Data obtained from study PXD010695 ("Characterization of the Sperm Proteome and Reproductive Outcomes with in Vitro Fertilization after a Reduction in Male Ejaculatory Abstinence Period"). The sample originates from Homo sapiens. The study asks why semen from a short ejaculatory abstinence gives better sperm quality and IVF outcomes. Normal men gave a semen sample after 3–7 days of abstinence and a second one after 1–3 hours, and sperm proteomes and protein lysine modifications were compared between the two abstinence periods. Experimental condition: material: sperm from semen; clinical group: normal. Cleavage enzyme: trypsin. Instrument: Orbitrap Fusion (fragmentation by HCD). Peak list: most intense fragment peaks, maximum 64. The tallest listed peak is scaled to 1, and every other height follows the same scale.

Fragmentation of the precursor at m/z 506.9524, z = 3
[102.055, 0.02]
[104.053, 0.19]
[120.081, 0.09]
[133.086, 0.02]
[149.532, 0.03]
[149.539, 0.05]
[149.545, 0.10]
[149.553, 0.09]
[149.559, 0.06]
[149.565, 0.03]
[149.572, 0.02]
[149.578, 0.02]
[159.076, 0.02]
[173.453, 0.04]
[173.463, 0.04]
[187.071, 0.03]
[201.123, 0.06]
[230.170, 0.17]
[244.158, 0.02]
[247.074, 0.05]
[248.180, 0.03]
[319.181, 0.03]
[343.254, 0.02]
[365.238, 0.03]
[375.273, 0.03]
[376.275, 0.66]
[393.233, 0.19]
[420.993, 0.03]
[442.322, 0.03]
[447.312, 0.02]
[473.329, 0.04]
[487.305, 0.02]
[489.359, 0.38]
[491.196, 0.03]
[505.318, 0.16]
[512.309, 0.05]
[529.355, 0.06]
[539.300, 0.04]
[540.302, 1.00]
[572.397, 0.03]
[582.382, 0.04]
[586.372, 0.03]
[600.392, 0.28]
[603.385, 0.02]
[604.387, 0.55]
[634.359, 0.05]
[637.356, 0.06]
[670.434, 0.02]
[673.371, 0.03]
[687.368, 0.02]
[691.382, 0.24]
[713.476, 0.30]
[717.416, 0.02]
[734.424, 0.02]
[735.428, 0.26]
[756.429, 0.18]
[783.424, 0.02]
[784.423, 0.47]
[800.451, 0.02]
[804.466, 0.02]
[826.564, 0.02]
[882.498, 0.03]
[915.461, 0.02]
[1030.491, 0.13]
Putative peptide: [TMT6plex]-YFPFMDLK[TMT6plex] (firm, 99%)
Mods: a TMT 6/10/11-plex tag on the N-terminus and a TMT 6/10/11-plex tag on K8
Elemental formula: C69[13C]8H113N11[15N]2O16S
Monoisotopic mass: 1517.8358 Da
Bonds covered: 7 of 7
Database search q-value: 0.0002
Observed mass: 1517.835 Da
Peak labels: immonium M = 104.05 | immonium F = 120.08 | tag ion = 230.17 | int. MD = 247.07 | a1 = 365.24 | y1 = 376.28 | b1 = 393.23 | y2 = 489.36 | int. PFMD = 491.20 | a2 = 512.31 | b2 = 540.30 | y3-H2O = 586.37 | y3 = 604.39 | b3 = 637.36 | y4-H2O = 717.42 | y4 = 735.43 | a4 = 756.43 | b4 = 784.42 | y5 = 882.50 | b5 = 915.46 | b6 = 1030.49
Probable co-eluting peptide: [TMT6plex]-LVSALIGEEK[TMT6plex] [z=3] - b2 = 442.32 | y2 = 505.32 | b3 = 529.36 | b4 = 600.39 | y3 = 634.36 | y4 = 691.38 | b5 = 713.48 | y5 = 804.47 | b6 = 826.56